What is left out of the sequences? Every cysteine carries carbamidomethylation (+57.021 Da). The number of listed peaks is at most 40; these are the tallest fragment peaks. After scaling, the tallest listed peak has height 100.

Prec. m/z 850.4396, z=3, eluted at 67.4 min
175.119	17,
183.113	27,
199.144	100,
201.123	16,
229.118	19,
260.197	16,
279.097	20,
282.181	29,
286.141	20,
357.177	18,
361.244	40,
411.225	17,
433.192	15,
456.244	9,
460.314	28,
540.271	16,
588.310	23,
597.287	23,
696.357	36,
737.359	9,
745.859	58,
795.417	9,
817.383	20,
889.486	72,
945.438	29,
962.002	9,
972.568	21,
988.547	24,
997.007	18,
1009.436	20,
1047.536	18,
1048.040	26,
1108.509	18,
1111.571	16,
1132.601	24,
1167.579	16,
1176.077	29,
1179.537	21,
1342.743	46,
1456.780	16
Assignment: VVEGATAEAAGHNPLCGDQLVVTLK (90%)
Molecular formula: C109H181N31O37S | Bonds covered: 11 of 24 | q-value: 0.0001 | Protein: SUF system FeS assembly protein, NifU family (MXAN_1157, Q1DD56) | Protein's organism: Myxococcus xanthus | Precursor neutral mass: 2548.297 Da | Order not fixed by the main ion series: G4-A5, A7-H12, P14-L15, G17-V21, L24-K25
Fragment matches: 260.197 is y2, 361.244 is y3, 460.314 is y4, 972.568 is y9, 1132.601 is y10, 1342.743 is y12, 1456.780 is y13, 997.007 is y19^2, 1047.536 is y20^2, 1111.571 is y22^2, 1176.077 is y23^2, 199.144 is b2, 456.244 is b5, 1167.579 is y23-NH3^2, 286.141 is VEG internal, 357.177 is DQL internal, 1048.040 is y20^2 isotope

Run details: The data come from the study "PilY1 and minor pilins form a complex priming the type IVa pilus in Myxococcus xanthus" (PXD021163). The origin of the sample is Myxococcus xanthus DK 1622. Recorded for this sample: strain: DK1622 derivative. Digestion protease: trypsin. Instrument of acquisition: Q Exactive.